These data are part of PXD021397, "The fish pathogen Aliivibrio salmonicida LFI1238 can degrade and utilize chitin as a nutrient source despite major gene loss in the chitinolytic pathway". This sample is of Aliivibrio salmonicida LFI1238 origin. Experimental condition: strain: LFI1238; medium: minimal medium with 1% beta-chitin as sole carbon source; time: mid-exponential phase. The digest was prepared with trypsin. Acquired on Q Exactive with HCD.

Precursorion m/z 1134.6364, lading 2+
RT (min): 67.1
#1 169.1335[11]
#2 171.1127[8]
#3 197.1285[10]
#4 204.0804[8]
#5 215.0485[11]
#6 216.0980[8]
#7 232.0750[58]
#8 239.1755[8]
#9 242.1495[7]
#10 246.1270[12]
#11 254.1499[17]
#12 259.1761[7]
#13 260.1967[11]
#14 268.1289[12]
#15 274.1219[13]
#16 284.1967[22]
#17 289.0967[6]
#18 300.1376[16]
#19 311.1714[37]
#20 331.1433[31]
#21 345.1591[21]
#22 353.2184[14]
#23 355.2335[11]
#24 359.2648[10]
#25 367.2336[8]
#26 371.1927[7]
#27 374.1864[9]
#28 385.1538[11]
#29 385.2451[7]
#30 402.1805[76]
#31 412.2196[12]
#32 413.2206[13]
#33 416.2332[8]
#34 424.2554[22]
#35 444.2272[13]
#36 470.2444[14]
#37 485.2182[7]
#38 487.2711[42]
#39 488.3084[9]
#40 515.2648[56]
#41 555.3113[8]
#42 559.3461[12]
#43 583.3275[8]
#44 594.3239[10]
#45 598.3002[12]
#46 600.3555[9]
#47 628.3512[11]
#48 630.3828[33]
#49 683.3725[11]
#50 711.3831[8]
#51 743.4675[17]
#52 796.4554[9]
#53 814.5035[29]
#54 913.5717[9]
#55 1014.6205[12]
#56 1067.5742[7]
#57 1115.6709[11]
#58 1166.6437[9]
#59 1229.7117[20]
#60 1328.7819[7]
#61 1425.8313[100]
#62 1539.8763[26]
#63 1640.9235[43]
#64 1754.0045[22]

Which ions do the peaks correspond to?
mz,ion
260.1967,y2
359.2648,y3
488.3084,y4
559.3461,y5
630.3828,y6
743.4675,y7
814.5035,y8
913.5717,y9
1014.6205,y10
1115.6709,y11
1229.7117,y12
1328.7819,y13
1425.8313,y14
1539.8763,y15
1640.9235,y16
1754.0045,y17
232.0750,b2
345.1591,b3
402.1805,b4
515.2648,b5
628.3512,b6
711.3831,b7-H2O
204.0804,a2
374.1864,a4
487.2711,a5
600.3555,a6
169.1335,int PV-CO
171.1127,int IG
197.1285,int PV
216.0980,int TN
246.1270,int C[Carbamidomethyl]I-CO
274.1219,int C[Carbamidomethyl]I
284.1967,int IGI
311.1714,int NPV
331.1433,int C[Carbamidomethyl]IG
355.2335,int VAIA
371.1927,int AAEV
385.2451,int GIIT
412.2196,int TNPV
444.2272,int C[Carbamidomethyl]IGI

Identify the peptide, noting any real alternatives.
AC[Carbamidomethyl]IGIITNPVNTTVAIAAEVLK
Reliability: 99%

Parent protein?
Malate dehydrogenase (mdh, B6EL39), residues 112 to 133.

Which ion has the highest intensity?
The signal at m/z 1425.8313 is annotated y14: the last 14 residues (PVNTTVAIAAEVLK), charge 1+.